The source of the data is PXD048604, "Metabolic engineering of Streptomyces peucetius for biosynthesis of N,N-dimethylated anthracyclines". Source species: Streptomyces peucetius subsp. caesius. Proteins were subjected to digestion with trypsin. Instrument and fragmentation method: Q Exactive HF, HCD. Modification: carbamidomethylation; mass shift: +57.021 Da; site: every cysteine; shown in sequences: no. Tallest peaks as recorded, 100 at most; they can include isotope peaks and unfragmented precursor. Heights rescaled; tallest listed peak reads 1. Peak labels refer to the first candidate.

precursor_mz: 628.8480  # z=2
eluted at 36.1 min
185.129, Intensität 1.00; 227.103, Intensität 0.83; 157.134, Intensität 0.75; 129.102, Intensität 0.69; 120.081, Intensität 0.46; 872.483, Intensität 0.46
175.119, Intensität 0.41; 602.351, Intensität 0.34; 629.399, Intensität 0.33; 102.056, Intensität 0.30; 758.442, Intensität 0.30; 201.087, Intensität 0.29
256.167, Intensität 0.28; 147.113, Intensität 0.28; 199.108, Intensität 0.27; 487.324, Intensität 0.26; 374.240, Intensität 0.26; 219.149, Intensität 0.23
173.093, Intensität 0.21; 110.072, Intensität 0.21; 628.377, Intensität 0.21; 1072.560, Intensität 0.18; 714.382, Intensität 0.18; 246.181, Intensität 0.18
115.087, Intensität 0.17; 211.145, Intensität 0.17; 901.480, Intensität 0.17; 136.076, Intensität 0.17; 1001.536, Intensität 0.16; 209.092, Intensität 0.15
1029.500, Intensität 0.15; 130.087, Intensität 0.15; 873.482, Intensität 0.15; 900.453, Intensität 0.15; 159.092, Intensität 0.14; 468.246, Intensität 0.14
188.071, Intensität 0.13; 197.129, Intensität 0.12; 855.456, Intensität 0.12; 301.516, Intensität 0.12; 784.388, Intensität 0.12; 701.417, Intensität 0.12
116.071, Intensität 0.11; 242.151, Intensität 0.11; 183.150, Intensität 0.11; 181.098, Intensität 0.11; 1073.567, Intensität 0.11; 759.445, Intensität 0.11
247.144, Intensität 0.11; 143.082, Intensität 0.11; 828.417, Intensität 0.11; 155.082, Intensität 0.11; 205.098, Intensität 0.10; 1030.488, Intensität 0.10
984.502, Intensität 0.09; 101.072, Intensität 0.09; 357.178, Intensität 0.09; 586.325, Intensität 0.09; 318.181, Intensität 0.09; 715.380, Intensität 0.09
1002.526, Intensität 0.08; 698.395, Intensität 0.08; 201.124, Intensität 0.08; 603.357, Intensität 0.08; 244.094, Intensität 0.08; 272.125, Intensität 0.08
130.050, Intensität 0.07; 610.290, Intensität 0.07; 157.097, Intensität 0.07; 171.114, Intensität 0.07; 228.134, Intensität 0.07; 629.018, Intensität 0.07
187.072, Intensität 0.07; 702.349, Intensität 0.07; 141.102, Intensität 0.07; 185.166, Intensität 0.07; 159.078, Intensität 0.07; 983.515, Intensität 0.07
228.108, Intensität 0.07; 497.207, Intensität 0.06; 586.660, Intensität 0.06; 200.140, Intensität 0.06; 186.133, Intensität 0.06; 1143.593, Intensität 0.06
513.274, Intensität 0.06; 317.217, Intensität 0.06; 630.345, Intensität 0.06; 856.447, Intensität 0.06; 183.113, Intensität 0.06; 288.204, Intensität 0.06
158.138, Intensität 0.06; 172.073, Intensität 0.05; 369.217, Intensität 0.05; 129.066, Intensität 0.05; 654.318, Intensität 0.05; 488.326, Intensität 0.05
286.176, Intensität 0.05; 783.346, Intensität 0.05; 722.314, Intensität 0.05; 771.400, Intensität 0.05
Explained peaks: imm E 102.056, y1-H2O 129.102, y1-NH3 130.087, y1 147.113, a2 157.134, a2 isotope 158.138, b2 185.129, b2 isotope 186.133, internal GAV 228.134, internal LGA 242.151, y2 246.181, b3 256.167, internal AAE 272.125, y3 317.217, internal DLGA 357.178, y4 374.240, y5 487.324, y5 isotope 488.326, y6 602.351, y6 isotope 603.357, y7 701.417, y8 758.442, y8 isotope 759.445, y9-NH3 855.456, y9 872.483, y9 isotope 873.482, y10-H2O 983.515, y10-NH3 984.502, y11 1072.560, y11 isotope 1073.567, y12 1143.593
Hits:
1) LAAENGVDLGAVK	very high, 99%
Formula: C54H93N15O19
Monoisotopic mass: 1255.6772 Da
Mass error: +3.4 ppm
Backbone bonds with an ion: 12 of 12
Observed mass: 1255.681 Da